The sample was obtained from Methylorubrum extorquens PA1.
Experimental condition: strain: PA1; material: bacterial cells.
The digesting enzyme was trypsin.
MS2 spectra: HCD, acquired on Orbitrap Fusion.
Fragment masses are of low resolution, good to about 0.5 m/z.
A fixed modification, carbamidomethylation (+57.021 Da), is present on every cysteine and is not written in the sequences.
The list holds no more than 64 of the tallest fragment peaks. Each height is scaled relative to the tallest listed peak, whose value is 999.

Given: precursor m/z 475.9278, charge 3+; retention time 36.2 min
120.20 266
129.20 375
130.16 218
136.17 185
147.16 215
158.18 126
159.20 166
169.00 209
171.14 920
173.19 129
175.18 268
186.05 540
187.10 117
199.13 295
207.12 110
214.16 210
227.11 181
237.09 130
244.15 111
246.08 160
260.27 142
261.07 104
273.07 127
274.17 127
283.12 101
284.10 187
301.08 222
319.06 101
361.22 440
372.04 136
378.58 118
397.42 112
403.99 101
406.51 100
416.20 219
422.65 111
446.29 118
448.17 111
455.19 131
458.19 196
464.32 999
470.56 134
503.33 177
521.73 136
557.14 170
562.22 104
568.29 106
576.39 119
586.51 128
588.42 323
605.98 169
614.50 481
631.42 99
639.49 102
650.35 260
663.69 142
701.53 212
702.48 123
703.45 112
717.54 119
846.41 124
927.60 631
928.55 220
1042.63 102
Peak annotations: 147.16: y1; 260.27: y2; 588.42: y5; 701.53: y6; 927.60: y8; 464.32: y8²⁺; 1042.63: y9; 614.50: y11²⁺; 199.13: b2; 129.20: y1-H2O; 631.42: b12-H2O²⁺; 171.14: a2; 416.20: y3 or y7²⁺; 702.48: y6 iso1; 928.55: y8 iso1
Peptide: VVNADPEIGDRLK [confident]
PTMs: none | Formula: C61H104N18O21 | Precursor error: -0.5 ppm | Share of listed intensity explained: 40% | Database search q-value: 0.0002